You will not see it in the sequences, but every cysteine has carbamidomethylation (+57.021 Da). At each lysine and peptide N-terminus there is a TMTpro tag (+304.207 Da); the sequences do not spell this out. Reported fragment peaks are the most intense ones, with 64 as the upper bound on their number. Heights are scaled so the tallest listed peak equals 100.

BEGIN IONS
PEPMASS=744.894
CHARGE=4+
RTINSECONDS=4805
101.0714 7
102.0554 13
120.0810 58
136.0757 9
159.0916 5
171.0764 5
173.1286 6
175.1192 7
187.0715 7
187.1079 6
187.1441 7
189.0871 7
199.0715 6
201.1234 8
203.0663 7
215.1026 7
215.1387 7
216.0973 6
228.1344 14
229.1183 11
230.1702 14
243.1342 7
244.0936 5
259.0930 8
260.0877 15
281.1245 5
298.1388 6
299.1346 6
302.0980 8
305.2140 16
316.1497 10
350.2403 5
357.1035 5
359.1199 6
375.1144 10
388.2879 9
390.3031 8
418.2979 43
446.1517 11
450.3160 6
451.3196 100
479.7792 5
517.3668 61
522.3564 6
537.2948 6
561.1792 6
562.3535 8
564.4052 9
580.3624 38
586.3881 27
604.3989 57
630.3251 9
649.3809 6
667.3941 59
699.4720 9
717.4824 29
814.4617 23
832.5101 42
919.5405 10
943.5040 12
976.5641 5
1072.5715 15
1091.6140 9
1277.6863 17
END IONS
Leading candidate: LVSLDSGDADVVQSTIEEFSEK (confident, 99%)
Monoisotopic mass: 2975.5472 Da
Bond coverage: 12 of 21
Order not fixed by the main ion series: D8-E17
Matched peaks: imm(Q) at 101.0714; imm(E) at 102.0554; imm(F) at 120.0810; int. ST-H2O at 171.0764; int. SL-CO at 173.1286; int. DA at 187.0715; int. VS at 187.1079; int. TI-CO at 187.1441; int. ST at 189.0871; int. SL at 201.1234; int. DS at 203.0663; int. DV at 215.1026; int. TI at 215.1387; int. QS at 216.0973; int. VQ at 228.1344; int. LD at 229.1183; int. IE at 243.1342; int. GDA at 244.0936; int. EE at 259.0930; int. DSG at 260.0877; int. SLD-H2O at 298.1388; int. DAD at 302.0980; whole tag at 305.2140; int. SLD at 316.1497; int. GDAD at 359.1199; int. DSGD at 375.1144; a1 at 390.3031; b1 at 418.2979; y1 at 451.3196; b2 at 517.3668; y2-H2O at 562.3535; y2 at 580.3624; b3-H2O at 586.3881; b3 at 604.3989; y3-H2O at 649.3809; y3 at 667.3941; b4-H2O at 699.4720; b4 at 717.4824; y4 at 814.4617; b5 at 832.5101; b6 at 919.5405; y5 at 943.5040; b7 at 976.5641

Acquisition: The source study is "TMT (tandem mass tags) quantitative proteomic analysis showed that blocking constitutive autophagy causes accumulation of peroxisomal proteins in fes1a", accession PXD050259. The sample was obtained from Arabidopsis thaliana. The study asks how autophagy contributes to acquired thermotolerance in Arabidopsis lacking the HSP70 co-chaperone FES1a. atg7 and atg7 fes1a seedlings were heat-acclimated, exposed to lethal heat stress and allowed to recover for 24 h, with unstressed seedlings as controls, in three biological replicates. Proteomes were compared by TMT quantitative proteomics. Proteolysis was carried out with trypsin. Spectra were recorded on Q Exactive HF using HCD fragmentation.